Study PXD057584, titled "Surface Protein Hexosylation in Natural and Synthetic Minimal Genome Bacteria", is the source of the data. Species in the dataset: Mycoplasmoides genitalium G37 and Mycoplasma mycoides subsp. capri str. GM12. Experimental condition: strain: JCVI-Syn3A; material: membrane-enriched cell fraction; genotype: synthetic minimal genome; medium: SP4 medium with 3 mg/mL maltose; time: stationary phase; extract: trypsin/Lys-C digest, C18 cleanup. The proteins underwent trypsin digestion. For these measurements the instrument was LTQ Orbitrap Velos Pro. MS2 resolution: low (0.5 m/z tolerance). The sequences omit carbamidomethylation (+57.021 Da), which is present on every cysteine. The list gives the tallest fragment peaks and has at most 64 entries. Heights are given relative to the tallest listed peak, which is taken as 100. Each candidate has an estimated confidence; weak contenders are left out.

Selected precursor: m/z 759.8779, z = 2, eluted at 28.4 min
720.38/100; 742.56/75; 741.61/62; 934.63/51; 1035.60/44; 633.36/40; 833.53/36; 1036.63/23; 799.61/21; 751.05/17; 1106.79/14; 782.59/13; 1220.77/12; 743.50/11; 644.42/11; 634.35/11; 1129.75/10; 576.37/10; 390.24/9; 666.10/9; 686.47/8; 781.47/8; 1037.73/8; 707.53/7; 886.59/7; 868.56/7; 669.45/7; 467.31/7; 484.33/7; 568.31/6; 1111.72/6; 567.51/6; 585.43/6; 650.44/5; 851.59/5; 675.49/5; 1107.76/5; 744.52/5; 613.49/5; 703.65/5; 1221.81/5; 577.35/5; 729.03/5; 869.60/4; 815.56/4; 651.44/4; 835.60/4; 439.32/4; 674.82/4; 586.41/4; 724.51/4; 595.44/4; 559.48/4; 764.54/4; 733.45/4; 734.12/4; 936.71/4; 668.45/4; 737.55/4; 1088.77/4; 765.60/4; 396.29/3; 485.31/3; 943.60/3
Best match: LGQNATTLSGGESQR (0.99)
Elemental formula: C60H103N21O25 | Precursor mass error: -1.4 ppm | Matched intensity: 66% | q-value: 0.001 | Protein match: UvrABC system protein A (uvrA, A0AAE2EHZ1) | Position in protein: 826-840 | Observed mass: 1517.741 Da
Peak annotations:
* 390.24 = y3
* 396.29 = b4-NH3
* 467.31 = b5-NH3
* 484.33 = b5
* 567.51 = b6-H2O
* 568.31 = b6-NH3
* 576.37 = y5
* 577.35 = y5 iso1
* 585.43 = b6
* 633.36 = y6
* 634.35 = y6 iso1
* 666.10 = y13-H2O²⁺
* 668.45 = b7-H2O
* 669.45 = b7-NH3
* 686.47 = b7
* 720.38 = y7
* 751.05 = parent-H2O²⁺
* 781.47 = b8-H2O
* 782.59 = b8-NH3
* 799.61 = b8
* 815.56 = y8-H2O
* 833.53 = y8
* 868.56 = b9-H2O
* 886.59 = b9
* 934.63 = y9
* 943.60 = b10
* 1035.60 = y10
* 1036.63 = y10 iso1
* 1088.77 = y11-H2O
* 1106.79 = y11
* 1107.76 = y11 iso1
* 1111.72 = b12-H2O
* 1129.75 = b12
* 1220.77 = y12
* 1221.81 = y12 iso1